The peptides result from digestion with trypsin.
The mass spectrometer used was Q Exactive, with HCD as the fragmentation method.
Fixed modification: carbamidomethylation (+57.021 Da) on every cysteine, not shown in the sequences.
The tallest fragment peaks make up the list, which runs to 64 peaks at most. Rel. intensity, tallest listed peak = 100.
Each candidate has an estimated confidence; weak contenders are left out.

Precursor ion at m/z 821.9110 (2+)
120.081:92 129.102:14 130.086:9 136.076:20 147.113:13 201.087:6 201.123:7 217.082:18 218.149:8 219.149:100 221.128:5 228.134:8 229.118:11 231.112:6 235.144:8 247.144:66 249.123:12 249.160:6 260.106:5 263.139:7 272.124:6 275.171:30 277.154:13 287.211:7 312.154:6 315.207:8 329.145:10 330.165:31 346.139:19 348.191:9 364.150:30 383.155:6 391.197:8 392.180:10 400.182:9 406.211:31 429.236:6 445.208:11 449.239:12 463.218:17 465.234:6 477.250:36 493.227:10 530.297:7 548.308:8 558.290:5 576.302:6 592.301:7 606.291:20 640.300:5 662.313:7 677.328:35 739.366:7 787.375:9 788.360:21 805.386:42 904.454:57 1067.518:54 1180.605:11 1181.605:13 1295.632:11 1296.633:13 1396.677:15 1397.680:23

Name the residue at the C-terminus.
K, that is, lysine.

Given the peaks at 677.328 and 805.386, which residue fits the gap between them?
The residue mass of glutamine (Q) is 128.059, which matches the gap of 128.058.

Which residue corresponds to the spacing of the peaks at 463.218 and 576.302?
Gap 113.084: leucine or isoleucine (L/I), residue mass 113.084.

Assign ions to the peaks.
219.149 is a2; 120.081 is imm F; 247.144 is b2; 904.454 is y9; 1067.518 is y10; 805.386 is y8; 477.250 is y5; 677.328 is y7; 330.165 is y7-H2O^2+; 406.211 is y4; 275.171 is y3; 364.150 is internal FTD; 1397.680 is y13 13C; 788.360 is y8-NH3; 136.076 is imm Y; 606.291 is y6; 346.139 is internal FTD-H2O; 217.082 is internal TD; 463.218 is b4; 1396.677 is y13; 129.102 is y1-H2O; 1181.605 is y11 13C; 277.154 is internal LY; 147.113 is y1; 1296.633 is y12 13C; 249.123 is internal FT; 445.208 is b4-H2O; 1180.605 is y11; 1295.632 is y12; 229.118 is internal DL; 493.227 is internal TDLY; 329.145 is internal QAE; 392.180 is internal DLY; 787.375 is y8-H2O; 400.182 is internal QAEA; 130.086 is y1-NH3; 348.191 is b3; 548.308 is a5; 235.144 is internal YV-CO; 228.134 is internal VQ; 391.197 is internal YVQ; 218.149 is y2; 263.139 is internal YV; 739.366 is b6; 201.123 is y2-NH3; 576.302 is b5; 272.124 is internal AEA; 249.160 is internal LY-CO; 201.087 is internal AE; 231.112 is internal FT-H2O; 260.106 is internal AMG; 558.290 is b5-H2O; 221.128 is internal FT-CO

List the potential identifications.
VFTDLYVQAEAMGAK (prob. 99%)

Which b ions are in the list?
b2, b3, b4, b5 and b6.